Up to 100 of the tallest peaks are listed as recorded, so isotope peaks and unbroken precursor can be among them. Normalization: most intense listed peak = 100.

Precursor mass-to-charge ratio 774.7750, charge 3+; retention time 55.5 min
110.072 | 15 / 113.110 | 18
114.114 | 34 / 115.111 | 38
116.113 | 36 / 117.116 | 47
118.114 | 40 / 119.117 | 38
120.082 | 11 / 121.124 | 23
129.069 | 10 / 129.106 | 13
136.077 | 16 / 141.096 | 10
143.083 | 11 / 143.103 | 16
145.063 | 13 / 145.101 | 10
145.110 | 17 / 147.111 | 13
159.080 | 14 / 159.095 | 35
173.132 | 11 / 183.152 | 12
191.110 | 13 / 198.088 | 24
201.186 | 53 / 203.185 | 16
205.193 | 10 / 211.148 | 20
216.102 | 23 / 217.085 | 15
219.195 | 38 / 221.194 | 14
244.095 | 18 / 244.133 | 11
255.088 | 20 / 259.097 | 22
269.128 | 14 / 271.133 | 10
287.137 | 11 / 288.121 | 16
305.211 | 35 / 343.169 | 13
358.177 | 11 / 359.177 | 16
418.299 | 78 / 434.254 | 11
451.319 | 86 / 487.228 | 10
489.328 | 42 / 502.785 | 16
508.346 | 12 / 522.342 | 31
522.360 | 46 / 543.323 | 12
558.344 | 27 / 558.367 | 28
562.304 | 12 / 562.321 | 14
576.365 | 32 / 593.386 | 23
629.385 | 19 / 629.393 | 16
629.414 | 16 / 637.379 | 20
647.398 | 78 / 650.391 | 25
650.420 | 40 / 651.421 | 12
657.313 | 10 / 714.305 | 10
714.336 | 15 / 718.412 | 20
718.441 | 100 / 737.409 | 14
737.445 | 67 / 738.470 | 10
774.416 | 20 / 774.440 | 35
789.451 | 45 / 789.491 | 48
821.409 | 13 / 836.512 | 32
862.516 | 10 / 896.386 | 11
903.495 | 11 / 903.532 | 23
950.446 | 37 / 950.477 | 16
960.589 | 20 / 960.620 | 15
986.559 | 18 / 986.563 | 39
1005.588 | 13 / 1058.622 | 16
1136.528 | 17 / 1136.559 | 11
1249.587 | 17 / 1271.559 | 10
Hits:
1) [iTRAQ8plex]-EQMQEWLIPLLEGK[iTRAQ8plex] (confidence 0.90)
Chemical formula: C92[13C]14H172N24[15N]2O29S | Precursor mass error: +5.0 ppm | Intensity explained: 22% | Stretches of unproven order: M3-Q4, P9-L11
Fragment annotation: 113.110 = reporter ion | 114.114 = reporter ion | 115.111 = reporter ion | 116.113 = reporter ion | 117.116 = reporter ion | 118.114 = reporter ion | 119.117 = reporter ion | 305.211 = tag ion | 434.254 = b1 | 451.319 = y1 | 508.346 = y2 | 562.321 = b2 | 637.379 = y3 | 821.409 = b4 | 950.446 = b5 | 960.589 = y6 | 1136.528 = b6
Likely interfering peptide: [iTRAQ8plex]-LASAAANTVTDAAEAVGHAGYEVGADASGVVSGAAK[iTRAQ8plex] (5+, m/z 774.21): 489.328 = b2 | 576.365 = b3 | 593.386 = y3 | 647.398 = b4 | 718.441 = b5 | 737.445 = y5 | 836.512 = y6

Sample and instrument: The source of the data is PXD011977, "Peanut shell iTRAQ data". Sample organism: Arachis hypogaea. Sample details: run type: fraction series; material: shell; extract: high-pH reversed-phase peptide fraction; itraq channels: mixed treatment conditions. Proteolysis: trypsin. Instrument of acquisition: TripleTOF 5600.